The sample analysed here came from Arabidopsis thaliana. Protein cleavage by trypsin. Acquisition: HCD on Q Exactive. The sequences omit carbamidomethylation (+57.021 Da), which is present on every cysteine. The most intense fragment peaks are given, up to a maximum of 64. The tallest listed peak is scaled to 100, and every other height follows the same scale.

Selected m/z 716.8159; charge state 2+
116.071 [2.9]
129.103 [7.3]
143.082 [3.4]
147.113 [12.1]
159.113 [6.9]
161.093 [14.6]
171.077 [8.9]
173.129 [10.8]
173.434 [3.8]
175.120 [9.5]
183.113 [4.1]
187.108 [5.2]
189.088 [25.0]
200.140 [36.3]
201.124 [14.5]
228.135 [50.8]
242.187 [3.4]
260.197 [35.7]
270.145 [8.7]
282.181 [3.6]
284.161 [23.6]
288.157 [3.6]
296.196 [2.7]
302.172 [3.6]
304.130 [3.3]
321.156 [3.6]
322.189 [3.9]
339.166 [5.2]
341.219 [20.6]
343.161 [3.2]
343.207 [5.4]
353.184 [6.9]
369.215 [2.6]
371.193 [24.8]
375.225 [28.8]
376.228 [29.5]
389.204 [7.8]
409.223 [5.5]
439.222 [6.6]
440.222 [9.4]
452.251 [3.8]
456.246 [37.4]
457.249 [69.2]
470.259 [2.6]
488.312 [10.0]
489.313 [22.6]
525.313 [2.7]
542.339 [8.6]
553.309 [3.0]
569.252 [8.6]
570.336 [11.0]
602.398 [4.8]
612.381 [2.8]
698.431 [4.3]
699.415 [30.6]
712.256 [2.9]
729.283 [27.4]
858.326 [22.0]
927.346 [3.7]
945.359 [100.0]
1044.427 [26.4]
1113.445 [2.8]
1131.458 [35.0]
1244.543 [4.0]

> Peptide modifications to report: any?
No reportable modification.

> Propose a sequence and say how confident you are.
TSLSVSECCSFR [0.99]

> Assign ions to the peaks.
- a2, 161.093
- b2-H2O, 171.077
- y1, 175.120
- b2, 189.088
- int SLS-H2O, 270.145
- b3-H2O, 284.161
- int SLS, 288.157
- b3, 302.172
- y2, 322.189
- b4-H2O, 371.193
- b4, 389.204
- y3, 409.223
- b5-H2O, 470.259
- y4, 569.252
- y5-NH3, 712.256
- y5, 729.283
- y6, 858.326
- y7-H2O, 927.346
- y7, 945.359
- y8, 1044.427
- y9-H2O, 1113.445
- y9, 1131.458
- y10, 1244.543

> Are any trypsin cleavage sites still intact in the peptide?
Zero missed sites.

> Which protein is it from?
DNA-directed RNA polymerase V subunit 1 (NRPE1, Q5D869), residues 982 to 993 (not unique: other genes encoding it, 5).